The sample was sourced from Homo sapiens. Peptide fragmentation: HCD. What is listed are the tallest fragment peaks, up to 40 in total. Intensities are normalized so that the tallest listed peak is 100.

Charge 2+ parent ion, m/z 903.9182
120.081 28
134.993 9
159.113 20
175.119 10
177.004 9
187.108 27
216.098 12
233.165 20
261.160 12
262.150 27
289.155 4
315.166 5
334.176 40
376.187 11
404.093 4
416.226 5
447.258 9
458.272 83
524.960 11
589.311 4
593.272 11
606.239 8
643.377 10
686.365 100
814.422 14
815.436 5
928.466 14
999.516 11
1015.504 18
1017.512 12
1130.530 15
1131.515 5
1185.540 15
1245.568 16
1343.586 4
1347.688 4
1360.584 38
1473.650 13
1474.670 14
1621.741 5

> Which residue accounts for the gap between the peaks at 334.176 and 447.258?
They sit 113.082 apart, and that matches leucine or isoleucine (L/I) (residue mass 113.084).

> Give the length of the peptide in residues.
Number of residues: 16.

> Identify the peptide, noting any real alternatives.
SVFLDDDSNQPMPVSR [almost certain]

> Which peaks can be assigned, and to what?
- 175.12: y1
- 262.15: y2
- 458.27: y4
- 589.31: y5
- 686.37: y6
- 814.42: y7
- 928.47: y8
- 1015.50: y9
- 1130.53: y10
- 1360.58: y12
- 1473.65: y13
- 187.11: b2
- 334.18: b3
- 447.26: b4
- 159.11: a2
- 233.17: internal FL-CO
- 261.16: internal FL
- 376.19: internal FLD
- 120.08: imm. F